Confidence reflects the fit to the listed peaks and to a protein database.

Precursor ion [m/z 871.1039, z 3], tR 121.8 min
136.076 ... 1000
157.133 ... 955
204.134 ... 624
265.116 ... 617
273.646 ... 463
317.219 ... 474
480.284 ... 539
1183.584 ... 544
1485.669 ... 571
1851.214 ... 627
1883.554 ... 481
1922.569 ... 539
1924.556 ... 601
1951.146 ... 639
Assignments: y2 +GK 204.134, y3 +L 317.219, y4 +Y 480.284, y11 1183.584, a2 157.133, internal-YT 265.116, imm. Y 136.076
Match: AIYTLQMEQGPPVSTSDIAEYLGK [low]
Neutral mass: 2610.290 Da

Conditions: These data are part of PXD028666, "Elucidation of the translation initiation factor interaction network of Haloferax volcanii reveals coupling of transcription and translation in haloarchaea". Sample from Haloferax volcanii. Cleaved with trypsin. Measured on LTQ Orbitrap Velos (HCD).